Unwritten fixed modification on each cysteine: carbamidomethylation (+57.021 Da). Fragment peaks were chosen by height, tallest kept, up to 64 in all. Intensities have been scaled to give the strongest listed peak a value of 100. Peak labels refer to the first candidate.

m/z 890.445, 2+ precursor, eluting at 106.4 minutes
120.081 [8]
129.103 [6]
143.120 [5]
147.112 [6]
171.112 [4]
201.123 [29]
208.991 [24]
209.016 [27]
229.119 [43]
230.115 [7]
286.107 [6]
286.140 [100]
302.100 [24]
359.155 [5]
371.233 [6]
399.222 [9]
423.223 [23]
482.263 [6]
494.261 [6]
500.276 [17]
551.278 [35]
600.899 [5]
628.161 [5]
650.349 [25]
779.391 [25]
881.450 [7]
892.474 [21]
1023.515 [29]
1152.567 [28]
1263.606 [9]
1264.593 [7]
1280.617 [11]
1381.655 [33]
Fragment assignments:
immonium F	120.081
y1-H2O	129.103
y1	147.112
internal LG	171.112
a2	201.123
b2	229.119
internal TQ	230.115
b3	286.140
internal TQE	359.155
b4	399.222
y3	423.223
b5-H2O	482.263
y4	494.261
b5	500.276
y5	551.278
y6	650.349
y7	779.391
y8	892.474
y9	1023.515
y10	1152.567
y11	1280.617
y12	1381.655
Ranked matches:
1. DLGLTQEMLEVGAFEK [near certain]
Modifications: none | Elemental formula: C78H126N18O27S | Share of listed intensity explained: 79% | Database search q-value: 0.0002 | Protein match: U-box domain-containing protein 44 (PUB44, Q9LM76) | Position in protein: 523-538 | Taxon: Arabidopsis thaliana | Observed mass: 1778.875 Da | Order taken from the database: D1-L2, F14-E15

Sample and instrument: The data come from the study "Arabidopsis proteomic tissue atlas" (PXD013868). The biological material was derived from Arabidopsis thaliana. Sample details: strain: Columbia-0; genotype: wild type. The digest was prepared with trypsin. Instrument = Q Exactive HF; fragmentation = HCD.